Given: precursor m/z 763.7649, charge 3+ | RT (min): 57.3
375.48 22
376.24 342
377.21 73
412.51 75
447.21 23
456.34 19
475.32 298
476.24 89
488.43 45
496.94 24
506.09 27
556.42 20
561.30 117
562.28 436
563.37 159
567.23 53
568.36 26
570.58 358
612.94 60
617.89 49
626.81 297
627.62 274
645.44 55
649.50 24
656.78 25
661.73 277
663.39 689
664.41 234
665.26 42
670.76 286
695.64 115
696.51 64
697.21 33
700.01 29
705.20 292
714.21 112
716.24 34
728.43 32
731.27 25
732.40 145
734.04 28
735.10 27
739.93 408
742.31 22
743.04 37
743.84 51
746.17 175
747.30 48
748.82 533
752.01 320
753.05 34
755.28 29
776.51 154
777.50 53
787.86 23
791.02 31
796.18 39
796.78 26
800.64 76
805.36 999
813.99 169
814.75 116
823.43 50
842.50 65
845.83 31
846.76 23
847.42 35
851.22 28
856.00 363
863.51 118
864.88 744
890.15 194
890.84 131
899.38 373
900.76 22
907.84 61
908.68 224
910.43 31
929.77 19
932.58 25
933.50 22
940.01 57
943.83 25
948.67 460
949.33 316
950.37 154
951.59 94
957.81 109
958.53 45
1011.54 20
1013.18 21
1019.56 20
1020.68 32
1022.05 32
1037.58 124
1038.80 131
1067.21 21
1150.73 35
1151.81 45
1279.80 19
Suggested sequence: [TMT6plex]-SLHQQSTQLSSSLTSVK[TMT6plex]
Confidence: 99%
Other possibilities: none
Error: -0.6 ppm
Share of listed intensity explained: 43%
From protein: Prominin-1 (PROM1, O43490)
Location: 279-295
Protein's organism: Homo sapiens
Precursor neutral mass: 2288.273 Da
Order taken from the database: S1-Q5
Fragment assignments:
- 376.24: y(1)
- 377.21: y(1) iso1
- 475.32: y(2)
- 476.24: y(2) iso1
- 561.30: b(8)-H2O++
- 562.28: y(3)
- 563.37: y(3) iso1
- 570.58: b(8)++
- 626.81: b(9)++
- 663.39: y(4)
- 664.41: y(4) iso1
- 670.76: b(10)++
- 714.21: b(11)++
- 734.04: y(12)++
- 776.51: y(5)
- 777.50: y(5) iso1
- 813.99: b(13)++
- 823.43: b(5)
- 863.51: y(6)
- 864.88: b(14)++
- 910.43: b(6)
- 932.58: y(7)-H2O
- 948.67: b(16)-H2O++
- 957.81: b(16)++
- 1011.54: b(7)
- 1037.58: y(8)
- 1150.73: y(9)

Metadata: Organism(s): Homo sapiens. Experimental condition: material: bronchoalveolar lavage fluid supernatant; mixed groups: active TB pretreatment and end of treatment in one TMT set; extract: albumin and IgG depleted, C18 StageTip fractionated peptides; fraction: fraction 7. The peptides come from proteins digested with trypsin. The instrument was Orbitrap Fusion Lumos, and the fragmentation method was CID. Fragments were measured at unit resolution, so match them within 0.5 m/z.